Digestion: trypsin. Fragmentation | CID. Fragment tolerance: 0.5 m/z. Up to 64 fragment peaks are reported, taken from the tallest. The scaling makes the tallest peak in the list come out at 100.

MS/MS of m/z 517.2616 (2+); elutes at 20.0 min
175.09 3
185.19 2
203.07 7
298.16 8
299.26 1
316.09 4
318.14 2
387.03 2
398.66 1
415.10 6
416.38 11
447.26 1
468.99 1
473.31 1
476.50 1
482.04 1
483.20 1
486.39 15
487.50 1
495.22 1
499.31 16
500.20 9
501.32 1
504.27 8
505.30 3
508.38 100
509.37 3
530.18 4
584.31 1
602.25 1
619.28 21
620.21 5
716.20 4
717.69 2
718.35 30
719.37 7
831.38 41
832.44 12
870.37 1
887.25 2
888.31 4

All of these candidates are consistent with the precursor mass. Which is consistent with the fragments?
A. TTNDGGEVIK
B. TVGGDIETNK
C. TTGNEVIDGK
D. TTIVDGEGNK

D = TTIVDGEGNK.

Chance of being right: 99%
Fragment assignments:
175.09 → a2
203.07 → b2
298.16 → b3-18
316.09 → b3
415.10 → b4
416.38 → y8(2+)
504.27 → y5
505.30 → y5 13C
508.38 → parent-18(2+)
530.18 → b5
619.28 → y6
620.21 → y6 13C
716.20 → b7
718.35 → y7
719.37 → y7 13C
831.38 → y8
832.44 → y8 13C
887.25 → b9